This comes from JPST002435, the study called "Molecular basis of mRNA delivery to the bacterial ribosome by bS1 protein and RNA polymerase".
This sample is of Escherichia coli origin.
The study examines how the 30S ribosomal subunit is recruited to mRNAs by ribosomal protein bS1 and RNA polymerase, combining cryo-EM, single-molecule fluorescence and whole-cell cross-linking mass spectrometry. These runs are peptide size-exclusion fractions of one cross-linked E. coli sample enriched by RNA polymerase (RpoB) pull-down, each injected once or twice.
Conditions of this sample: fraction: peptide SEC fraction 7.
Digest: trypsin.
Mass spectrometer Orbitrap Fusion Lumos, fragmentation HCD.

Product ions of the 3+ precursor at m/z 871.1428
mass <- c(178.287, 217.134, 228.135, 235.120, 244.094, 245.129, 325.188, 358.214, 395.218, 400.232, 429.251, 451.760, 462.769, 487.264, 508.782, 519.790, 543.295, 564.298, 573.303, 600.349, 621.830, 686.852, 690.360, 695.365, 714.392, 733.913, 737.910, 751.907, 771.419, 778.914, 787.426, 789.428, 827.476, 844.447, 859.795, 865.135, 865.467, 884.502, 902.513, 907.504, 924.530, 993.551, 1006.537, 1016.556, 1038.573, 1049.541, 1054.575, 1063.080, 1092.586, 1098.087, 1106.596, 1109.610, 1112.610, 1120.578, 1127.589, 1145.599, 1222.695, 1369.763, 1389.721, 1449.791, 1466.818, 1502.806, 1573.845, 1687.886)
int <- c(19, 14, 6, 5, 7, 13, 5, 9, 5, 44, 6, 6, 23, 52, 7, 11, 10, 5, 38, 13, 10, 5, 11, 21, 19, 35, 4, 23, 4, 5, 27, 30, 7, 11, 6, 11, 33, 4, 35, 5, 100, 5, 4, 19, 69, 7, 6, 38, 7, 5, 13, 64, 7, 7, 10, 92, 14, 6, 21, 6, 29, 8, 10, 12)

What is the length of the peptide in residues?
It contains 23 residues.

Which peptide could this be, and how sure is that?
1. HPVVEQVLNEPFIANPLNLSPQR	99%

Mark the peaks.
217.134 b4^2 | 228.135 internal QV | 235.120 b2 | 244.094 internal NE | 245.129 internal PF | 325.188 internal NPL | 358.214 internal PFI | 395.218 b7^2 | 400.232 y3 | 429.251 internal PFIA | 451.760 b8^2 | 462.769 y8^2 | 487.264 y4 | 508.782 b9^2 | 519.790 y9^2 | 543.295 internal PFIAN | 564.298 b10-18^2 | 573.303 b10^2 | 600.349 y5 | 621.830 b11^2 | 686.852 b12-17^2 | 690.360 b6 | 695.365 b12^2 | 714.392 y6 | 733.913 y13^2 | 751.907 b13^2 | 771.419 b7-18 | 778.914 b14-17^2 | 787.426 b14^2 | 789.428 b7 | 827.476 y7 | 844.447 b15^2 | 865.135 precursor-18^3 | 865.467 precursor-17^3 | 884.502 b8-18 | 902.513 b8 | 907.504 y8-17 | 924.530 y8 | 1006.537 b18^2 | 1016.556 b9 | 1038.573 y9 | 1054.575 b19-17^2 | 1063.080 b19^2 | 1092.586 y10-17 | 1098.087 b20-17^2 | 1106.596 b20^2 | 1109.610 y10 | 1127.589 b10-18 | 1145.599 b10 | 1222.695 y11 | 1369.763 y12 | 1389.721 b12 | 1449.791 y13-17 | 1466.818 y13 | 1502.806 b13 | 1573.845 b14 | 1687.886 b15